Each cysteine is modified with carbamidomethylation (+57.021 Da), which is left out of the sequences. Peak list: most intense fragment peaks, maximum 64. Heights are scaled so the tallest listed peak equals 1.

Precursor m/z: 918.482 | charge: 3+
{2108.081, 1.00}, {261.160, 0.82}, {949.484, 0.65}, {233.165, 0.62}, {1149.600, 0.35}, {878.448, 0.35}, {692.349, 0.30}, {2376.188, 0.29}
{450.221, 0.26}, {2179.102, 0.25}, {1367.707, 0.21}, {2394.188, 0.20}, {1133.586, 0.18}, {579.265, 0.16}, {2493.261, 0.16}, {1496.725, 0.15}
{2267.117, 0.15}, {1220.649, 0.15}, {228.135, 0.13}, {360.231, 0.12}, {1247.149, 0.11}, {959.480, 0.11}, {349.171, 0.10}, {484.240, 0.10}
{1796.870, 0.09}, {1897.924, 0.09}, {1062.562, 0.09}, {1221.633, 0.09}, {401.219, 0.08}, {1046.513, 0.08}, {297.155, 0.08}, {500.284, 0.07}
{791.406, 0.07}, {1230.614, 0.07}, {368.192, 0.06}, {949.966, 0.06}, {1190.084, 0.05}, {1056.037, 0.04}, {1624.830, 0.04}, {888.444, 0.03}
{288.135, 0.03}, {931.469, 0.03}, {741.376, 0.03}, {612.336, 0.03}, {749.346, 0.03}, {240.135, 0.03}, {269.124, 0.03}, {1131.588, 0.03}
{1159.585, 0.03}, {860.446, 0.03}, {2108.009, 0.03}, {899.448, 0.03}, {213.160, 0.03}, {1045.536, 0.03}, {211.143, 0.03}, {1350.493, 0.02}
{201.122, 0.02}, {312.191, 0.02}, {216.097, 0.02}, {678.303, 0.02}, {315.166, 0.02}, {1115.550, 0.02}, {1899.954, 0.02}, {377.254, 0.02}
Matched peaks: 201.122 [int. SI], 211.143 [int. PI], 213.160 [int. LV], 216.097 [int. QS], 228.135 [int. VQ], 233.165 [a2], 261.160 [b2], 297.155 [int. VQS-H2O], 312.191 [int. PIT], 315.166 [int. VQS], 349.171 [y3], 360.231 [b3], 450.221 [y4], 484.240 [int. PITGD], 579.265 [y5], 612.336 [int. PITGDK], 692.349 [y6], 791.406 [y7], 860.446 [y8-H2O], 878.448 [y8], 931.469 [y9-H2O], 949.484 [y9], 1045.536 [y10-NH3], 1062.562 [y10], 1131.588 [y11-H2O], 1133.586 [y22^2], 1149.600 [y11], 1220.649 [y12], 1247.149 [y24^2], 1367.707 [y13], 1496.725 [y14], 1624.830 [y15], 1796.870 [y17], 1897.924 [y18], 2108.081 [y20], 2179.102 [y21], 2376.188 [y23-H2O], 2394.188 [y23], 2493.261 [y24]
Best candidate: FLVQSAPITGDKEFASIASVLETSDK
Conf.: 0.99
Runners-up: none in contention
Mods: none; Calculated mass: 2752.4171 Da; Matched intensity: 86%; Bond coverage: 20 of 25; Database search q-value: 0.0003; Order not fixed by the main ion series: F1-L2, P7-I8, G10-D11, S24-K26

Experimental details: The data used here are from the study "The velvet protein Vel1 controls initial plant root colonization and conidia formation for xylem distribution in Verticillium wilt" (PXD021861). The sample under study is from Verticillium dahliae JR2. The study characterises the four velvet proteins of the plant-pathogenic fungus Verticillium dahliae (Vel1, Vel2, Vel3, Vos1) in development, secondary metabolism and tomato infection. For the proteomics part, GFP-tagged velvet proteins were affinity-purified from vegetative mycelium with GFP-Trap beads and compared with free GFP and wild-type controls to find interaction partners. Mycelium grown 72 h in potato dextrose medium; lysate GFP-Trap pull-down, glycine elution, chloroform-methanol precipitation, RapiGest, trypsin digestion, StageTip cleanup; nanoLC on PepMap C18 50 cm column, Q Exactive HF, HCD, label-free quantification. Experimental condition: strain: JR2; material: mycelium; medium: potato dextrose medium; time: 72 h growth; extract: GFP-Trap affinity pull-down. Enzyme used for proteolysis: trypsin. Instrument of acquisition: Q Exactive HF. The software merged each recognised isotope cluster into one peak at charge 1.